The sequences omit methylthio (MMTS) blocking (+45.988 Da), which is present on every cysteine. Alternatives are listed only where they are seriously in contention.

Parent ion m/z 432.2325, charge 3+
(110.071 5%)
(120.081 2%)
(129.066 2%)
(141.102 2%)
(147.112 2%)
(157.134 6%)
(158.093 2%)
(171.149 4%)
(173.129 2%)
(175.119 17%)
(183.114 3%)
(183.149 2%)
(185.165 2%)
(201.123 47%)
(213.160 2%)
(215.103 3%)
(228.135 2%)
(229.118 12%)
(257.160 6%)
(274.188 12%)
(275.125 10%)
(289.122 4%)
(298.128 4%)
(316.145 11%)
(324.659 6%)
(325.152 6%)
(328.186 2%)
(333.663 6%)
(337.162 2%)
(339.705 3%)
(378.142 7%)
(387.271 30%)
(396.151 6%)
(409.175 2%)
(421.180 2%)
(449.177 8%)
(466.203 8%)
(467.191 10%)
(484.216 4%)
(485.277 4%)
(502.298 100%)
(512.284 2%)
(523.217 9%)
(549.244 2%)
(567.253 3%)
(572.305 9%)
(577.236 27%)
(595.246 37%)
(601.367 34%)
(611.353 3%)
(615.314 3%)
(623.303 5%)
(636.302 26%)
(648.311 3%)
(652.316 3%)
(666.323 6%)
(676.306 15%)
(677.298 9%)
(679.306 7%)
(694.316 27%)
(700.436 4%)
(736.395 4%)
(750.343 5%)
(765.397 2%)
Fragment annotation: [(502.298, "y4"), (201.123, "int. DL-CO"), (595.246, "b5"), (601.367, "y5"), (387.271, "y3"), (577.236, "b5-H2O"), (694.316, "b6"), (175.119, "y1"), (676.306, "b6-H2O"), (229.118, "int. DL"), (274.188, "y2"), (467.191, "b4"), (466.203, "int. EHAQ"), (449.177, "b4-H2O"), (378.142, "b3-H2O"), (396.151, "b3"), (666.323, "a6"), (257.160, "y2-NH3"), (110.071, "imm(H)"), (289.122, "b5-H2O(2+)"), (700.436, "y6"), (298.128, "b5(2+)"), (215.103, "int. VD"), (567.253, "a5"), (185.165, "int. LV-CO"), (328.186, "int. VDL"), (158.093, "y1-NH3"), (213.160, "int. LV"), (337.162, "int. HAQ"), (228.135, "int. QV")]
Best match: EEHAQVVDLVR, probability 99%
Modified residues: none
Formula: C55H91N17O19
Error: +6.1 ppm
Neutral mass: 1293.676 Da
Order taken from the database: E1-H3

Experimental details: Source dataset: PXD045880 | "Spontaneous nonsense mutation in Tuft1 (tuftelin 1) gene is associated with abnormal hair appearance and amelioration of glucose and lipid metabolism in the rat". Sampled organism(s): Rattus norvegicus. Recorded for this sample: strain: BXH6 recombinant inbred; material: liver; genotype: Tuft1 nonsense mutant. Peptides were produced with trypsin as the protease. MS instrument: Orbitrap Exploris 480 | fragmentation: HCD.